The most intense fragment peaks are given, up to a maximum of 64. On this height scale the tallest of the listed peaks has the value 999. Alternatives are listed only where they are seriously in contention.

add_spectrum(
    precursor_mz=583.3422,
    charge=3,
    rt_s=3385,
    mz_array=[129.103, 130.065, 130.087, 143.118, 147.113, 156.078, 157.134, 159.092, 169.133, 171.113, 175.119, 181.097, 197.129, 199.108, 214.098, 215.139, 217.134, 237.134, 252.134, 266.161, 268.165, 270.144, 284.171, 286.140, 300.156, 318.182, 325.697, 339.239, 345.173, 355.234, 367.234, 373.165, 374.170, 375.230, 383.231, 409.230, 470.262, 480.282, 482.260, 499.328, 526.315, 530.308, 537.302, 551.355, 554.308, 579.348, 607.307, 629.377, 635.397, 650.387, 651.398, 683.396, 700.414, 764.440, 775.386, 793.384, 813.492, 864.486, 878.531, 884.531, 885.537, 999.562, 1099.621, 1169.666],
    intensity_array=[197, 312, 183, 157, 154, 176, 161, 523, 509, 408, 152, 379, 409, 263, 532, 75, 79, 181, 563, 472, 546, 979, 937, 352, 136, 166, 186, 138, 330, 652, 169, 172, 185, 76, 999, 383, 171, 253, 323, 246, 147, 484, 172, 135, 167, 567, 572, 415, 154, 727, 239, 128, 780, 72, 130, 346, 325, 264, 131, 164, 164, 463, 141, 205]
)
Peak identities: y1-H2O 129.103, y1-NH3 130.087, y1 147.113, int(PV-CO) 169.133, a2 171.113, b2-H2O 181.097, int(PV) 197.129, b2 199.108, int(VH) 237.134, b3-H2O 252.134, y2-H2O 266.161, int(PVA) 268.165, b3 270.144, y2 284.171, int(AVD) 286.140, int(DAL) 300.156, int(AVF) 318.182, a4 355.234, int(PVAV) 367.234, b4 383.231, b5 480.282, int(PVAVD) 482.260, y4 530.308, a6 551.355, b6 579.348, y5 629.377, b7 650.387, y13 2+ 683.396, y6 700.414, y7 813.492, b9 864.486, y8 884.531, y8 13C 885.537, y9 999.562, y11 1169.666
Proposed sequence: PTAIPVAVDALAVFVHK
Confidence in the match: 99%
Other contenders: none in contention
Mods: none; Chemical formula: C83H134N20O21; Mass error: +0.9 ppm; Backbone bonds with an ion: 14 of 16; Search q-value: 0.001; Neutral mass: 1747.005 Da; Order not fixed by the main ion series: P1-T2, F14-V15

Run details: The peptides come from proteins digested with trypsin. Instrument = Q Exactive.